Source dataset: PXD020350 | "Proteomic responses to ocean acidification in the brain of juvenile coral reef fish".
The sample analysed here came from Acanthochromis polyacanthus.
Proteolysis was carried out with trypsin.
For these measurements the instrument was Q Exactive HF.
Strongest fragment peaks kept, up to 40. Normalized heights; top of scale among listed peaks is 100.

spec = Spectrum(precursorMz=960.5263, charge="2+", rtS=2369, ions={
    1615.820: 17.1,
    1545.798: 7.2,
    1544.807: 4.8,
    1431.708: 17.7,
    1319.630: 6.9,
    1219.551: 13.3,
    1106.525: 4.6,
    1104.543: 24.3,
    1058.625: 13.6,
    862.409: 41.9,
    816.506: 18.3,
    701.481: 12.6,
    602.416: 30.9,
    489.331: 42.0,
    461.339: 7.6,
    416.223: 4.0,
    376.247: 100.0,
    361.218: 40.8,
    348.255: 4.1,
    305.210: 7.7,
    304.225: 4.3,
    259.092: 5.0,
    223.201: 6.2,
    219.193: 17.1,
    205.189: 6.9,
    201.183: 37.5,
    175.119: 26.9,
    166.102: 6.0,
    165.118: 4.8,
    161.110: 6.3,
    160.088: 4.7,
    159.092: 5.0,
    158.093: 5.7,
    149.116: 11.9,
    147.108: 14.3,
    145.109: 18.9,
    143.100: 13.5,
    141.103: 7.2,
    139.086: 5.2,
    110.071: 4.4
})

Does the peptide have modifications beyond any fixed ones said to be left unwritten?
The answer is yes: an iTRAQ 8-plex tag on the N-terminus.

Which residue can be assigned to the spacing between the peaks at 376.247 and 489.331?
For a gap of 113.084, the match is leucine or isoleucine (L/I), with residue mass 113.084.

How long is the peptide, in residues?
It contains 15 residues.

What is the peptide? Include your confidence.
{"(itraq8)-AILVDLEPGTMDSVR": 0.99}

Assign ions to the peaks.
158.09 y1-17
175.12 y1
305.21 cleaved tag
348.26 a1
361.22 y3
376.25 b1
461.34 a2
489.33 b2
602.42 b3
701.48 b4
816.51 b5
862.41 y8
1058.63 b7
1104.54 y10
1219.55 y11
1431.71 y13
1544.81 y14
1545.80 y14 M+1

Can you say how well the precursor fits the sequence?
Referenced to the computed m/z of 960.5243, the error is +2.1 ppm.

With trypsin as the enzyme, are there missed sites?
None were missed.

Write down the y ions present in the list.
y1, y3, y8, y10, y11, y13 and y14.

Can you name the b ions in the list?
b1, b2, b3, b4, b5 and b7.